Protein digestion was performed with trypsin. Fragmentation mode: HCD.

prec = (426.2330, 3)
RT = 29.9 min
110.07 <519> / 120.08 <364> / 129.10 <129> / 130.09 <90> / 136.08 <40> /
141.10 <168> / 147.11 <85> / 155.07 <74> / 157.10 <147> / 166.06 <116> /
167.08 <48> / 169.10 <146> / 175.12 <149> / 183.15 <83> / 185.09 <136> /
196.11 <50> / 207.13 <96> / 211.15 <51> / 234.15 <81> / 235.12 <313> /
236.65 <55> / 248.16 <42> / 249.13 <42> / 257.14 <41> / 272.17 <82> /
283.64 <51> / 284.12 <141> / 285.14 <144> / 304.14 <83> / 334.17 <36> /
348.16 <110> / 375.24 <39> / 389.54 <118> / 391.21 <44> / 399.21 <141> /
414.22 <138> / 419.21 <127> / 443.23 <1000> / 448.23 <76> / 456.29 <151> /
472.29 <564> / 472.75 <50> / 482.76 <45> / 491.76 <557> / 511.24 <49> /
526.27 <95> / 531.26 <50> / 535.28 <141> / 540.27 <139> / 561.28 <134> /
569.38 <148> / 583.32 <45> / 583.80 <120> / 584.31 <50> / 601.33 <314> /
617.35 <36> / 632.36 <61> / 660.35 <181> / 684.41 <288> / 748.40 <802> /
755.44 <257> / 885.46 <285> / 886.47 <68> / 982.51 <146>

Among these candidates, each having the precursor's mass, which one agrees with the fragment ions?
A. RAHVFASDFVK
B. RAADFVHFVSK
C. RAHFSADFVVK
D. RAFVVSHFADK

B, which is RAADFVHFVSK. Ion types: b and y; matched: 1 for A, 8 for B, 1 for C and 1 for D.

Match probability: 0.99
What each peak is:
110.07	Imm-H
120.08	Imm-F
129.10	y1-H2O
130.09	y1-NH3
147.11	y1
234.15	y2
399.21	b7++
414.22	b4
472.75	b8++
561.28	b5
617.35	y5
632.36	a6
660.35	b6
Looks chimeric with: LPSPHFEPTVR (3+), giving y1 175.12, b2 211.15, y3 375.24, y4 472.29, y5 601.33, y6 748.40, y7 885.46